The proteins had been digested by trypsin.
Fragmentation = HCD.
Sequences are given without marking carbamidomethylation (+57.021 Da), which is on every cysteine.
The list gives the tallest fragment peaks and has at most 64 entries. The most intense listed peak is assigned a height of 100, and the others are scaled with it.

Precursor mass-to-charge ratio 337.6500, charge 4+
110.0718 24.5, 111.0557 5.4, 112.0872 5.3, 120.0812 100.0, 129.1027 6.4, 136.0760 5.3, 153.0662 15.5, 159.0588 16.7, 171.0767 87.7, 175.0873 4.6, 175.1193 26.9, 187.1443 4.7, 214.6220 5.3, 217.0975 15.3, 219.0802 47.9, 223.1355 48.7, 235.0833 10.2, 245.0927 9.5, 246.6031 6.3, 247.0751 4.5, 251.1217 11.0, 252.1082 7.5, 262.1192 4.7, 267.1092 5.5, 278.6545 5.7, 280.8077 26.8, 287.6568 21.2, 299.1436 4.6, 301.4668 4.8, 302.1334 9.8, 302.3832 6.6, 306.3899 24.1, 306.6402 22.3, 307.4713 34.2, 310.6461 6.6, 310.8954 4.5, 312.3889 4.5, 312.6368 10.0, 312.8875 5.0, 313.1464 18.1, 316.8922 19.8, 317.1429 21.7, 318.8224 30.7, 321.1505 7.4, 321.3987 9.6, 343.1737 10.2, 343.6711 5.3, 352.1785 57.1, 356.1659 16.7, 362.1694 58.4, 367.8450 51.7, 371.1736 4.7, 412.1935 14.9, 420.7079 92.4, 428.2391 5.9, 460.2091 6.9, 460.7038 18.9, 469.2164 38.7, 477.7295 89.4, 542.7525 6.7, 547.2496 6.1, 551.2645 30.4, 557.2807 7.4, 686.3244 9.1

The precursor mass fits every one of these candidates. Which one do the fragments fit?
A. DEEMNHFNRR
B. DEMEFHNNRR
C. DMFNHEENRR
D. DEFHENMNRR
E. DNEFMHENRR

C
Compare the matched b and y ions: 2 for A, 2 for B, 11 for C, 2 for D and 3 for E.

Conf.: high, 90%
Fragment matches:
  120.0812 imm F
  420.7079 y6++
  477.7295 y7++
  352.1785 y5++
  367.8450 y8+++
  223.1355 y3++
  219.0802 a2
  469.2164 y7-NH3++
  318.8224 y7+++
  551.2645 y8++
  175.1193 y1
  280.8077 y6+++
  110.0718 imm H
  287.6568 y4++
  412.1935 y6-NH3++
  343.1737 y5-H2O++
  686.3244 y5-NH3
  252.1082 int NH
  557.2807 y4-NH3
  542.7525 y8-NH3++
  428.2391 y3-NH3
  278.6545 y4-H2O++
  267.1092 int HE
  112.0872 imm R-NH3
  214.6220 y3-NH3++
  262.1192 int FN
  247.0751 b2